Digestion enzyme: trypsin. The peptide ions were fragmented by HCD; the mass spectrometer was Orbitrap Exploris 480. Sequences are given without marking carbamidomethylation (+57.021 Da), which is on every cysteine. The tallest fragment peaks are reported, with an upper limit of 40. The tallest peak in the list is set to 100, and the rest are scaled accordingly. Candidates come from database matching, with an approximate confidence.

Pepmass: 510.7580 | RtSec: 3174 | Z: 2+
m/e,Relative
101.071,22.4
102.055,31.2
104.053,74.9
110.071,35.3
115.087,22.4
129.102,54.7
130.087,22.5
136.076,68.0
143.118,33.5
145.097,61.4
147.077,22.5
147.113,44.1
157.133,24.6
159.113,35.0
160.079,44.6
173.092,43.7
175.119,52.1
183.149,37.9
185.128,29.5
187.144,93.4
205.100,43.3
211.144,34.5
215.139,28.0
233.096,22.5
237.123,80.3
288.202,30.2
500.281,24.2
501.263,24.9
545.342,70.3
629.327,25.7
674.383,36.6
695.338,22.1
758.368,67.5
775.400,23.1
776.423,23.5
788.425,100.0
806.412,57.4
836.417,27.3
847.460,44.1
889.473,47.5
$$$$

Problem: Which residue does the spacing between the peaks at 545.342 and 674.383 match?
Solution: The spacing of 129.041 matches glutamate (E), whose residue mass is 129.043.

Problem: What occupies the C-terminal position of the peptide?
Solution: R, arginine.

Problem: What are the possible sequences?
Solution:
1. MTNEGILSR, probability 0.99

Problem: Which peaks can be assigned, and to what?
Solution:
| m/z | ion |
|---|---|
| 175.12 | y1 |
| 545.34 | y5 |
| 674.38 | y6 |
| 788.43 | y7 |
| 889.47 | y8 |
| 233.10 | b2 |
| 205.10 | a2 |
| 102.06 | immonium E |
| 104.05 | immonium M |

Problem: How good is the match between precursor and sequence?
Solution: The calculated m/z is 510.7608, so the error is -5.4 ppm.